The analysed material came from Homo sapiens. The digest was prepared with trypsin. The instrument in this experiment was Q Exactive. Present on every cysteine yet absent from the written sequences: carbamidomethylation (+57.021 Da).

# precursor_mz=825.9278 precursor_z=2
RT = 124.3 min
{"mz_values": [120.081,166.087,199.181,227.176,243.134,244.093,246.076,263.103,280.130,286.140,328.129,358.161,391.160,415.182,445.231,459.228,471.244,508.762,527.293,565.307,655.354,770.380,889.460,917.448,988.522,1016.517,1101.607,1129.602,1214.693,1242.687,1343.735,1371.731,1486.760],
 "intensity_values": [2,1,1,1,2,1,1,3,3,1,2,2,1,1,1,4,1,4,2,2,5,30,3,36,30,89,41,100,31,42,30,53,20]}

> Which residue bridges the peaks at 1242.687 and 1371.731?
Observed difference: 129.044. Matching residue: glutamate (E). Residue mass: 129.043.

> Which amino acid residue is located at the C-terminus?
Phenylalanine, written F.

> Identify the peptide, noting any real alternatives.
DRVGVQDFVLLENF
Estimated probability: 0.99

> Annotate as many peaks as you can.
120.081 [imm(F)]; 166.087 [y1+]; 199.181 [internal LL-CO]; 227.176 [internal LL]; 243.134 [internal LE]; 244.093 [internal QD]; 263.103 [y2-NH3+]; 280.130 [y2+]; 391.160 [y3-H2O+]; 459.228 [b8++]; 508.762 [b9++]; 527.293 [b5+]; 565.307 [b10++]; 655.354 [b6+]; 770.380 [b7+]; 889.460 [a8+]; 917.448 [b8+]; 988.522 [a9+]; 1016.517 [b9+]; 1101.607 [a10+]; 1129.602 [b10+]; 1214.693 [a11+]; 1242.687 [b11+]; 1343.735 [a12+]; 1371.731 [b12+]